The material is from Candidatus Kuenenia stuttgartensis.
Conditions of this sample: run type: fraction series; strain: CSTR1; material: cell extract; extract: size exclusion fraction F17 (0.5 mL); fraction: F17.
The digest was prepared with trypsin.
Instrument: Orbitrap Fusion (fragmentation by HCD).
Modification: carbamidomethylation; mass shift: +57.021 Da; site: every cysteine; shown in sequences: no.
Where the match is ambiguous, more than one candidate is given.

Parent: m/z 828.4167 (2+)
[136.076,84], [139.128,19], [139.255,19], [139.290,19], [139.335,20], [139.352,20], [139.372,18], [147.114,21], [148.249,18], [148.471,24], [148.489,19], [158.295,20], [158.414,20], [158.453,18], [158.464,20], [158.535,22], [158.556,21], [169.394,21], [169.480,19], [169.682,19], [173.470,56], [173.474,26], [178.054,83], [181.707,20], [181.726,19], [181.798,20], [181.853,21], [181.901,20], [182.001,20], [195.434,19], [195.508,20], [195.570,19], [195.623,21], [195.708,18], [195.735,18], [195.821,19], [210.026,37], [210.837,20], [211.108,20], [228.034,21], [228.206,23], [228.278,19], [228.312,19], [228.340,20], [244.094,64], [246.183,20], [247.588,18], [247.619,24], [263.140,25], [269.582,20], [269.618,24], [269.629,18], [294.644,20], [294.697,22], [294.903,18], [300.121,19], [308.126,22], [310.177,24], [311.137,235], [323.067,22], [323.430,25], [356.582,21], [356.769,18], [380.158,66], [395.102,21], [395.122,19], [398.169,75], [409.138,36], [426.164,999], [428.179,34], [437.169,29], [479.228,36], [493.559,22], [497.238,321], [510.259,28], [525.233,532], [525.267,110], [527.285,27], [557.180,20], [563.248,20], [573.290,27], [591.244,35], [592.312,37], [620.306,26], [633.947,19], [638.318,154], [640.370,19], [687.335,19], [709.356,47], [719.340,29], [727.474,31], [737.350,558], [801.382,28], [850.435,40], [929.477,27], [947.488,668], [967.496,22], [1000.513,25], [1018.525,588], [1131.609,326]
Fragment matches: y1 at 147.11; y2 at 310.18; y4 at 525.27; y6 at 737.35; y7 at 850.44; y8 at 947.49; y9 at 1018.53; y10 at 1131.61; b3 at 311.14; b4 at 426.16; b5 at 525.23; b6 at 638.32; b7 at 709.36; y6-18 at 719.34; y8-18 at 929.48; y9-18 at 1000.51; b4-17 at 409.14; b6-18 at 620.31; a4 at 398.17; a5 at 497.24; internal QD at 244.09; internal PDS at 300.12; internal PDSQ at 428.18; internal PLPDS at 510.26; internal PDSQY at 591.24; immonium Y at 136.08
Putative peptide: (-17.03)-QAQDVIAPLPDSQYK
ID confidence: very strong
Alternatives: none
PTMs: cyclisation to pyroglutamate on the N-terminus
Molecular formula: C74H114N18O25
Theoretical neutral mass: 1654.8203 Da
Precursor mass error: -0.8 ppm
Matched intensity: 75%
Residues whose order the peaks leave open: Q1-Q3, P10-D11, S12-Q13
Further peaks fit a co-eluting peptide: SGYEITCLPVDKYGLVNPDDVK (3+, m/z 828.08): y2 at 246.18; b3 at 308.13; b4 at 437.17; y5 at 573.29; y6 at 687.34